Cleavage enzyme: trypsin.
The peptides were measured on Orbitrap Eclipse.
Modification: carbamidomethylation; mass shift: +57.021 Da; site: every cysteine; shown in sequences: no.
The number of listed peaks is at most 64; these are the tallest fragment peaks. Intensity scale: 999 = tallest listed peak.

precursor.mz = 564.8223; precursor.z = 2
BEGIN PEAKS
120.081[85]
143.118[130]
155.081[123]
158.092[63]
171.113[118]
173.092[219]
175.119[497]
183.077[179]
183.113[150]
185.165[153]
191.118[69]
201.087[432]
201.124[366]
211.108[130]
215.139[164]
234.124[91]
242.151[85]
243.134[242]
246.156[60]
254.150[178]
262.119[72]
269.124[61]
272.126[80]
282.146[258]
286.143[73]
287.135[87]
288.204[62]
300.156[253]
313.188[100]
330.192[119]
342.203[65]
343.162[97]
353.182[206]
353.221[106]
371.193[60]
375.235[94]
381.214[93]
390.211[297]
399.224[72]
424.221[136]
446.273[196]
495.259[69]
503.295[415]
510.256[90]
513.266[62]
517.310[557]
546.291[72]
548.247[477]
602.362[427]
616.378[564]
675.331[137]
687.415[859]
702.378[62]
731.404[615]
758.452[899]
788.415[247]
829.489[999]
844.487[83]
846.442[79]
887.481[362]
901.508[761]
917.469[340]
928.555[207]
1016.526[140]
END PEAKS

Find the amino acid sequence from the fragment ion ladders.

For the precursor at m/z 564.8223 in charge state 2+, the neutral mass is 1127.630 Da.

The y ladder begins at 19.018 (water plus a proton) and is read from the C-terminus:
y1 175.119: +156.101 = R
y2 288.204: +113.085 = L/I
y3 375.235: +87.031 = S
y4 446.273: +71.038 = A
y5 517.310: +71.037 = A
y6 616.378: +99.068 = V
y7 687.415: +71.037 = A
y8 758.452: +71.037 = A
y9 829.489: +71.037 = A
y10 928.555: +99.066 = V
Last y -> MH+ (whole peptide): 200.08 = tentatively A + E, order unknown

b ladder from the N-terminus, baseline proton = 1.007:
b2 201.087: +200.080 = tentatively A + E, order unknown
b3 300.156: +99.069 = V
b4 371.193: +71.037 = A
b6 513.266: +142.073 = tentatively A + A

The steps fix [200.080]VAAAVAASLR, where a mass stands for residues that they leave open. L stands for leucine or isoleucine, which have the same mass.

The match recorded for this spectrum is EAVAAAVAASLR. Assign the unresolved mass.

The gap of 200.080 is EA, calculated 200.080.
Whole peptide: calculated 1127.630 Da, measured 1127.630.

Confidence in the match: 99%
Assignments: AV-CO internal = 143.118, y1-NH3 = 158.092, AV internal = 171.113, a2 = 173.092, y1 = 175.119, b2-H2O = 183.077, SL-H2O internal = 183.113, b2 = 201.087, SL internal = 201.124, AVA internal = 242.151, b3-H2O = 282.146, y2 = 288.204, b3 = 300.156, AVAA internal = 313.188, b4-H2O = 353.182, b4 = 371.193, y3 = 375.235, b5-H2O = 424.221, y4 = 446.273, b6-H2O = 495.259, b6 = 513.266, y5 = 517.310, y6 = 616.378, y7 = 687.415, y8 = 758.452, y9 = 829.489, y10 = 928.555
Probably co-isolated: EVGLEVLGSAR [z=2] - y2 = 246.156, b3 = 286.143, y4 = 390.211, b4 = 399.224, y5 = 503.295, y6 = 602.362, y7 = 731.404, y8 = 844.487, y9 = 901.508